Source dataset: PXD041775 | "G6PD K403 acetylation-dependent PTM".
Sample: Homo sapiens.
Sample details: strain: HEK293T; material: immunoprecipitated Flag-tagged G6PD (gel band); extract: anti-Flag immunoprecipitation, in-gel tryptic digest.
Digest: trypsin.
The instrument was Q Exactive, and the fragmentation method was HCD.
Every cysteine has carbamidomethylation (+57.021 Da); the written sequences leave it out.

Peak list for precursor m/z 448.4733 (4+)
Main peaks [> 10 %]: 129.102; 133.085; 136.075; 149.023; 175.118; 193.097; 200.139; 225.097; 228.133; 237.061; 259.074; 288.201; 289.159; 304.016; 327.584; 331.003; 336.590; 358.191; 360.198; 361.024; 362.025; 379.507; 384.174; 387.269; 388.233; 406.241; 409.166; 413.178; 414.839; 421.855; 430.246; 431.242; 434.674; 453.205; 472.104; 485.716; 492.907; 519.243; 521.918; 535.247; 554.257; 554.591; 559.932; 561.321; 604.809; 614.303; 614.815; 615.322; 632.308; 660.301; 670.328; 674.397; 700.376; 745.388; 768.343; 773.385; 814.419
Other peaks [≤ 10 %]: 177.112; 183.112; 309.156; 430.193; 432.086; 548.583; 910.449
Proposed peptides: {"LNSHMNALHLGS[Formyl]QANR": "likely"}
Neutral mass: 1789.864 Da
Annotated peaks:
- y(6), 660.301
- y(1), 175.118
- y(15) 3+, 559.932
- y(7), 773.385
- y(14) 3+, 521.918
- y(13) 3+, 492.907
- y(3), 360.198
- y(2), 289.159
- y(12) 2+, 670.328
- b(7), 768.343
- b(2), 228.133
- a(2), 200.139
- y(11) 2+, 604.809
- y(8), 910.449